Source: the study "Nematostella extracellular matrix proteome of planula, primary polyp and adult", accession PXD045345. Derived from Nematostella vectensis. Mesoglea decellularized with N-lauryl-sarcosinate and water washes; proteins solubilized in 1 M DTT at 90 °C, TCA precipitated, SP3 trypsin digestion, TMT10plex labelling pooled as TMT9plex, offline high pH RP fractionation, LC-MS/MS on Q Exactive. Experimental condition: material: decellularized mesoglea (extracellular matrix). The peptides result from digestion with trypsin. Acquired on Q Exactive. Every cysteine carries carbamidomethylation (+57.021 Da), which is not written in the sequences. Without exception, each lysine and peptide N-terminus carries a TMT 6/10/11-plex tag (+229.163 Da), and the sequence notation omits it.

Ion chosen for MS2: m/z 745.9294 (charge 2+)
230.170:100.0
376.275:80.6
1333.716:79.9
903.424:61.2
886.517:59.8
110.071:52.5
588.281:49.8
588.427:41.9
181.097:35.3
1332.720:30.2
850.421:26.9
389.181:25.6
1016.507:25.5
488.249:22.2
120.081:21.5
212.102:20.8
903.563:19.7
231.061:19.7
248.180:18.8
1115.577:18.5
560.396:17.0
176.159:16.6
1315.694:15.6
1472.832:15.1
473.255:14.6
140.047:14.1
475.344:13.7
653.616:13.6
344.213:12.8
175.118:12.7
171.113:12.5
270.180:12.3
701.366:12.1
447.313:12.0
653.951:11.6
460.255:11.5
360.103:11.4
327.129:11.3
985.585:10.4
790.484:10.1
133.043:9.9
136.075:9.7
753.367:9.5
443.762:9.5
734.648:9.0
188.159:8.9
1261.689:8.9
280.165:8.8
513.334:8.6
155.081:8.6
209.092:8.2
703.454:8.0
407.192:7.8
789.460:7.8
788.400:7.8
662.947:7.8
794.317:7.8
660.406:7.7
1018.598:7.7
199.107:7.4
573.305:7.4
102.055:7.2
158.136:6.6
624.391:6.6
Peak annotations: 376.275 -> y1 | 475.344 -> y2 | 588.427 -> y3 | 703.454 -> y4 | 790.484 -> y5 | 903.563 -> y6 | 1018.598 -> y7 | 344.213 -> b1 | 473.255 -> b2 | 588.281 -> b3 | 701.366 -> b4 | 788.400 -> b5 | 903.424 -> b6 | 1016.507 -> b7 | 1115.577 -> b8 | 102.055 -> Imm-E | 230.170 -> tag ion
Peptide matches: {"NEDLSDLVK": "99%"}
PTMs: only the fixed ones
Chemical formula: C59[13C]8H113N13[15N]2O22
Theoretical neutral mass: 1489.8394 Da
Share of listed intensity explained: 39%
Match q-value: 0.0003
From protein: Uncharacterized protein (NEMVEDRAFT_v1g239594, A7RNI5)
Location: 231-239
Protein's organism: Nematostella vectensis
Order taken from the database: none